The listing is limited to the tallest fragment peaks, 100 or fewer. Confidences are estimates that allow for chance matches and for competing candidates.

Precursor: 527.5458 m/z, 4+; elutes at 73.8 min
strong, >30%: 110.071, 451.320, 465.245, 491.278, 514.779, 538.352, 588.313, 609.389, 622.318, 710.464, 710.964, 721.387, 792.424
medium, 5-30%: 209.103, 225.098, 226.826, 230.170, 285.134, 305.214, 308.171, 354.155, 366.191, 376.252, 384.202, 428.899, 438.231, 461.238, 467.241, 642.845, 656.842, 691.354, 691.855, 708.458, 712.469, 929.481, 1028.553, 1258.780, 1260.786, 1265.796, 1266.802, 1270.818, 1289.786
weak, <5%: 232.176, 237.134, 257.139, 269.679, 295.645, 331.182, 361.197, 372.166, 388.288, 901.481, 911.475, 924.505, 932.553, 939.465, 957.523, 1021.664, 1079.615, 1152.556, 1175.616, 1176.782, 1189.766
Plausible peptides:
1. [+304.2071]-ADMVAHVFHSVASK[+304.2071] (almost certain, 99%)
Mods: a TMTpro tag on the N-terminus and a TMTpro tag on K14
Bonds covered: 13 of 13
Neutral mass: 2106.154 Da
Stretches of unproven order: none
Peak assignments: y1 at 451.32 | y2 at 538.35 | y2++ at 269.68 | y3 at 609.39 | y4 at 708.46 | y6 at 932.55 | y7 at 1079.62 | b1 at 376.25 | b2 at 491.28 | b3 at 622.32 | b4 at 721.39 | b5 at 792.42 | b6 at 929.48 | b6++ at 465.25 | b7 at 1028.55 | b7++ at 514.78 | b8 at 1175.62 | b8++ at 588.31 | b9++ at 656.84 | b9+++ at 438.23 | b10+++ at 467.24 | b6-H2O at 911.48 | b10-H2O++ at 691.35 | a6 at 901.48 | internal-AH at 209.10 | internal-HS at 225.10 | internal-HV at 237.13 | internal-FH-CO at 257.14 | internal-FH at 285.13 | internal-VAH at 308.17 | internal-FHS-H2O at 354.16 | internal-FHS at 372.17 | internal-HVF at 384.20 | imm. H at 110.07 | intact tag at 305.21 | b10-H2O++ 13C at 691.86

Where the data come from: Digestion: trypsin. The instrument in this experiment was Orbitrap Fusion Lumos.